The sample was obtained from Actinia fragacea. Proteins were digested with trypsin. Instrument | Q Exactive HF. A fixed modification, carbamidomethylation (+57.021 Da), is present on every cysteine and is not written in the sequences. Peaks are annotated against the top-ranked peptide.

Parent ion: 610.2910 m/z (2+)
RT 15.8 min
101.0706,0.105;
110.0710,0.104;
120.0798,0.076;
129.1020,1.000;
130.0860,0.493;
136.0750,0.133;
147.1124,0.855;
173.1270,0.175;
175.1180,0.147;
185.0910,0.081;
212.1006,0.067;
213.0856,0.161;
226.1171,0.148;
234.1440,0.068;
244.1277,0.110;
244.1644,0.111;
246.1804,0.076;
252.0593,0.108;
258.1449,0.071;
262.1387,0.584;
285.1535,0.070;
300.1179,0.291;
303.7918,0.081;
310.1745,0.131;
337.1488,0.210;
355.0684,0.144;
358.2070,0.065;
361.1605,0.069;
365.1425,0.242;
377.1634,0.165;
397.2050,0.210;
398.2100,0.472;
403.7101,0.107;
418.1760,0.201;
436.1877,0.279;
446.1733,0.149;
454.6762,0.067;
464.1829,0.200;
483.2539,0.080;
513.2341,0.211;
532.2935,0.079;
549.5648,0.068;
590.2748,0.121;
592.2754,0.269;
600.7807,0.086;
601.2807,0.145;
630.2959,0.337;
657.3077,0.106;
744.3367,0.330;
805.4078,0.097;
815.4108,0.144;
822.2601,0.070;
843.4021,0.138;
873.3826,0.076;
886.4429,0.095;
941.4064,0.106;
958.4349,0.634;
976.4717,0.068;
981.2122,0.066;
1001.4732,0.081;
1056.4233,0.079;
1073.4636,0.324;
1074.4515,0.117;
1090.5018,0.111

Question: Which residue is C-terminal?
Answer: K = lysine.

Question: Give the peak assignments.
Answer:
120.08: immonium F
129.10: y1-H2O
130.09: y1-NH3
147.11: y1
244.13: y2-H2O
262.14: y2
377.16: y3
418.18: y7-NH3 2+
590.27: y5
601.28: parent-H2O 2+
630.30: b5
744.34: b6
815.41: a7
843.40: b7
941.41: b8-NH3
958.43: b8
1056.42: b9-NH3
1073.46: b9

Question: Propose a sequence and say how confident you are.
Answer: RPNFDNVDDK
Chance of being right: 0.99

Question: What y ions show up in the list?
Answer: y1, y2, y3 and y5.